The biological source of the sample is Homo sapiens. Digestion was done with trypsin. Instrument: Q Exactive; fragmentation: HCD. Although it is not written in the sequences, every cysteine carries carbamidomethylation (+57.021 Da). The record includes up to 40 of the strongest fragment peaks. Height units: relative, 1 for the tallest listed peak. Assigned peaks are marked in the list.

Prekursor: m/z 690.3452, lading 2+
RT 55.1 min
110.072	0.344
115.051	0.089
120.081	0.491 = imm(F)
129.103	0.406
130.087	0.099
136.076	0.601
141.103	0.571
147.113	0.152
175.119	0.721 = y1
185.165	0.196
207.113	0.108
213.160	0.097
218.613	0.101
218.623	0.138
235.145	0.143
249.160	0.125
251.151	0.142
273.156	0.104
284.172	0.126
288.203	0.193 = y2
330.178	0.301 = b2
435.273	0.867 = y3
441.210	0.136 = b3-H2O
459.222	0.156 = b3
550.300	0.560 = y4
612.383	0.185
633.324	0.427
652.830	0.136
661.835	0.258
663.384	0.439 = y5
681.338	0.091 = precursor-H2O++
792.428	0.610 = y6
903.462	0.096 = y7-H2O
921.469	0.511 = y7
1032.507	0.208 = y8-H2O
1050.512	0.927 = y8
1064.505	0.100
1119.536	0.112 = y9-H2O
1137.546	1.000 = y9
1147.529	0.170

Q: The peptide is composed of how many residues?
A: It has 10 residues.

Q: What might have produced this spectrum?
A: K(gg)SEEEIDFLR
Match confidence: near certain, 99%

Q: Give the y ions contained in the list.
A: y1, y2, y3, y4, y5, y6, y7, y8 and y9.

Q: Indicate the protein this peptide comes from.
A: Eukaryotic translation initiation factor 3 subunit L (EIF3L, Q9Y262), residues 207 to 216.

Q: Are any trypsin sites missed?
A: None.